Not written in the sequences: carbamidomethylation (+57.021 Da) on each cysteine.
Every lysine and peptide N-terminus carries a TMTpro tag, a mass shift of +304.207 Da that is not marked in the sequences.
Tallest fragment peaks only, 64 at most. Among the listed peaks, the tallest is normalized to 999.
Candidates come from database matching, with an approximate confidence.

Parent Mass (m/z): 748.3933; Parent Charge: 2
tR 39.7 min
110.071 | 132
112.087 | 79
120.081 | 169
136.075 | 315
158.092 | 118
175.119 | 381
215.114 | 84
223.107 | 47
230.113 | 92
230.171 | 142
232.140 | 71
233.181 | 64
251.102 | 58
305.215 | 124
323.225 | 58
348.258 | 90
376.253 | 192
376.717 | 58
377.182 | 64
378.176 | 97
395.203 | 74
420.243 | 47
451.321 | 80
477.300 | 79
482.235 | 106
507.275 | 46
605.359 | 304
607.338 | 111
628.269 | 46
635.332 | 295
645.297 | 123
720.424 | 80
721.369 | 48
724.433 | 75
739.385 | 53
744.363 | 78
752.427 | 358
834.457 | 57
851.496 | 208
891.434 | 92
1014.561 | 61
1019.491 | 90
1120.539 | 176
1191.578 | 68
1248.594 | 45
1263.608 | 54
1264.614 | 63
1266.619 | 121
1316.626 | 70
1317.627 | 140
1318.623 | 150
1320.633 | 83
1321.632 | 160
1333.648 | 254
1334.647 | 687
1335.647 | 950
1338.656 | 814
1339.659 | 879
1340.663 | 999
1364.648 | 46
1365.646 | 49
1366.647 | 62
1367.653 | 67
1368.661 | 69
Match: ATQFVYSYGR [99%]
Theoretical neutral mass: 1494.7792 Da
Precursor mass error: -4.8 ppm
Intensity explained: 34%
Bonds covered: 9 of 9
Protein: Transcriptional repressor NF-X1 (NFX1, Q12986)
Location: 171-180
Species: Homo sapiens
Precursor neutral mass: 1494.772 Da
Residues the ladder does not order: none
Peak identities:
110.071 | 132 n/a
112.087 | 79 immonium R-NH3
120.081 | 169 immonium F
136.075 | 315 immonium Y
158.092 | 118 y1-NH3
175.119 | 381 y1
215.114 | 84 y2-NH3
223.107 | 47 n/a
230.113 | 92 n/a
230.171 | 142 n/a
232.140 | 71 y2
233.181 | 64 n/a
251.102 | 58 n/a
305.215 | 124 cleaved tag
323.225 | 58 n/a
348.258 | 90 a1
376.253 | 192 b1
376.717 | 58 n/a
377.182 | 64 internal TQF
378.176 | 97 y3-NH3
395.203 | 74 y3
420.243 | 47 n/a
451.321 | 80 n/a
477.300 | 79 b2
482.235 | 106 y4
507.275 | 46 n/a
605.359 | 304 b3
607.338 | 111 n/a
628.269 | 46 y5-NH3
635.332 | 295 n/a
645.297 | 123 y5
720.424 | 80 n/a
721.369 | 48 n/a
724.433 | 75 a4
739.385 | 53 prec-H2O++
744.363 | 78 y6
752.427 | 358 b4
834.457 | 57 b5-NH3
851.496 | 208 b5
891.434 | 92 y7
1014.561 | 61 b6
1019.491 | 90 y8
1120.539 | 176 y9
1191.578 | 68 n/a
1248.594 | 45 n/a
1263.608 | 54 n/a
1264.614 | 63 n/a
1266.619 | 121 n/a
1316.626 | 70 n/a
1317.627 | 140 n/a
1318.623 | 150 n/a
1320.633 | 83 n/a
1321.632 | 160 n/a
1333.648 | 254 n/a
1334.647 | 687 n/a
1335.647 | 950 n/a
1338.656 | 814 n/a
1339.659 | 879 n/a
1340.663 | 999 n/a
1364.648 | 46 n/a
1365.646 | 49 n/a
1366.647 | 62 n/a
1367.653 | 67 n/a
1368.661 | 69 n/a

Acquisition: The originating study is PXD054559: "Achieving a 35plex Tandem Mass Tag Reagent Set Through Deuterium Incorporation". Sample species: Homo sapiens. Proteins were cut into peptides with trypsin. MS/MS fragmentation: HCD.